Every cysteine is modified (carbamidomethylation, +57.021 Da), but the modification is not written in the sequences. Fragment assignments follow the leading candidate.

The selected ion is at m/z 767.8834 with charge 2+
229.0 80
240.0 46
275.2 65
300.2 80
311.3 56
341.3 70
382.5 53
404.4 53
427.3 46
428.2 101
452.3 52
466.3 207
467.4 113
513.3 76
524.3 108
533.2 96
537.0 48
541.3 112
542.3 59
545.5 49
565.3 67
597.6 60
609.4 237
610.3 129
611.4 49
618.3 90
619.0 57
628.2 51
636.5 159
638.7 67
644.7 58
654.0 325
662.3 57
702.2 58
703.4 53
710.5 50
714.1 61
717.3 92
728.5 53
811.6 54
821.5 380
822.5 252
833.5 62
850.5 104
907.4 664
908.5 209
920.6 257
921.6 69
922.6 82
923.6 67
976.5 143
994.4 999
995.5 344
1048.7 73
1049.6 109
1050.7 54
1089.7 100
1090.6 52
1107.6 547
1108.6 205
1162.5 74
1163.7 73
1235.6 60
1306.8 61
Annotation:
y2 +KK	275.2
y3 +E	404.4
y4 +E	533.2
y5 +E	662.3
y7 +TS	850.5
y8 +G	907.4
y9 +S	994.4
y10 +L	1107.6
y11 +Q	1235.6
y11++	618.3
y12 +A	1306.8
y12++	654.0
y13++ +I	710.5
b2 +DI	229.0
b3 +A	300.2
b4 +Q	428.2
b5 +L	541.3
y9-H2O	976.5
y10-H2O	1089.7
y11-H2O++	609.4
b5-NH3	524.3
a5	513.3
y8 M+1	908.5
y9 M+1	995.5
y10 M+1	1108.6
Top hit: DIAQLSGTSEEEKK - secure, 99%
Calculated mass: 1533.7522 Da | Intensity explained: 59% | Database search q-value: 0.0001 | Observed mass: 1533.752 Da | Stretches of unproven order: T8-S9

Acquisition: The sample was obtained from Sus scrofa domesticus. Experimental condition: strain: Pietrain; material: epididymal spermatozoa; health: mature fertile; fraction: gel band 14; extract: SDS extraction, SDS-PAGE in-gel tryptic digest. Enzyme used for proteolysis: trypsin. The measurements used LTQ Orbitrap Velos as the mass spectrometer and CID for fragmentation. Fragments were measured at unit resolution, so match them within 0.5 m/z.